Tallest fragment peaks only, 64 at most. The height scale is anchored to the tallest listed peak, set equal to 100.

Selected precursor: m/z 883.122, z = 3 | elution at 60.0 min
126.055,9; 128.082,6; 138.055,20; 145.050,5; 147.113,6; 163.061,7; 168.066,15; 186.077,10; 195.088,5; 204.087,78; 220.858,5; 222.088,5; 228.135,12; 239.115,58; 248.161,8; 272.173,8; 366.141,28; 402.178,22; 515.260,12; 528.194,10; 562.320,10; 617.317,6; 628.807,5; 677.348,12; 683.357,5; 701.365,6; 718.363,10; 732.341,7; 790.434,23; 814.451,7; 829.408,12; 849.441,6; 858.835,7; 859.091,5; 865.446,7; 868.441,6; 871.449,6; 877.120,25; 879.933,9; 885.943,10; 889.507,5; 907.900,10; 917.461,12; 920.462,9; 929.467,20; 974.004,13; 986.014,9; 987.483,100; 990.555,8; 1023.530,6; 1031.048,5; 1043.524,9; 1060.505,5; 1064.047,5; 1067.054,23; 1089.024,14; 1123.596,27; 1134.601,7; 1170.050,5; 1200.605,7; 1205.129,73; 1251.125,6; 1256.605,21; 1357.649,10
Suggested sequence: THYISVLTEN[Ammonia-loss]GKTTETVLDSQVTK
Reliability: 65%
Fragment assignments:
147.113 → y1
248.161 → y2
562.320 → y5
677.348 → y6
790.434 → y7
889.507 → y8
990.555 → y9
917.461 → y17++
974.004 → y18++
1023.530 → y19++
1067.054 → y20++
1123.596 → y21++
1205.129 → y22++
849.441 → y23+++
239.115 → b2
402.178 → b3
515.260 → b4
701.365 → b6
814.451 → b7
829.408 → b15++
879.933 → b16++
929.467 → b17++
986.014 → b18++
1043.524 → b19++
1200.605 → b22++
1251.125 → b23++
683.357 → b6-H2O
920.462 → b17-H2O++
877.120 → p-H2O+++
228.135 → int. QV

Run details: The sample was digested using trypsin. These are HCD spectra acquired on Orbitrap Fusion Lumos.